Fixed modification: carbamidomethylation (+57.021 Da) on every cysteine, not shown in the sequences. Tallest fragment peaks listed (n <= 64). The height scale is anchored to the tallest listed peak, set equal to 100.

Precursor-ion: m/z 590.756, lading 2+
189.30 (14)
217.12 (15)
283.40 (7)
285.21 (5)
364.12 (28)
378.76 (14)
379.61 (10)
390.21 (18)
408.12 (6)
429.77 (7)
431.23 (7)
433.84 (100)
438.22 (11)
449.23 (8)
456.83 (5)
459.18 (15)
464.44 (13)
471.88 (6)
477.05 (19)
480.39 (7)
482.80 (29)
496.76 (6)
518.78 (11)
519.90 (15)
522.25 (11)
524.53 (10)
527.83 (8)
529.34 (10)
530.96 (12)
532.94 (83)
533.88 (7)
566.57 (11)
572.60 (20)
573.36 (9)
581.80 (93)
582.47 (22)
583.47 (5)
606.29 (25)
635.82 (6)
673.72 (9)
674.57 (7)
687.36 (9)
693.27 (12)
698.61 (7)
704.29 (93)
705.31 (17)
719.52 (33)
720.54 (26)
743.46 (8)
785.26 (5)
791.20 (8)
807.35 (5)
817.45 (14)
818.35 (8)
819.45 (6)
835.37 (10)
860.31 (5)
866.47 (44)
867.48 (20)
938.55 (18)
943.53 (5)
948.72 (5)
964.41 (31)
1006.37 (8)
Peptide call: TDFIS(+79.97)FNTR (0.95) or TDFISFNT(+79.97)R (0.05)
The fragments leave the site open.
Modified residues: phosphorylation on S5
Molecular formula: C49H74N13O19P
Monoisotopic mass: 1179.4962 Da
Intensity explained: 56%
Cleavages seen: 5 of 8
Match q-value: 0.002
Order not shown by the fragments: T1-D2, S5-F6, N7-T8
Peaks accounted for for the leading candidate: y3 at 390.21, y5 at 704.29, y6 at 817.45, y7 at 964.41, y7^2 at 482.80, b2 at 217.12, b3 at 364.12, b6 at 791.20, b8 at 1006.37, y5-98 at 606.29, y6-98 at 719.52, y7-98 at 866.47, y7-98^2 at 433.84, b4-18 at 459.18, b6-98 at 693.27, b7-98 at 807.35, a4 at 449.23, prec-18^2 at 581.80, y5 iso1 at 705.31, y6 iso1 at 818.35, y7-98 iso1 at 867.48

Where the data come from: The sample: organism: Chlamydomonas reinhardtii; material: cells; genotype: tar1-1 mutant; medium: photoautotrophic, nitrogen-deficient, air with 5% CO2. Enzyme used for proteolysis: trypsin. MS used: LTQ Orbitrap. MS2 resolution: low (0.5 m/z tolerance).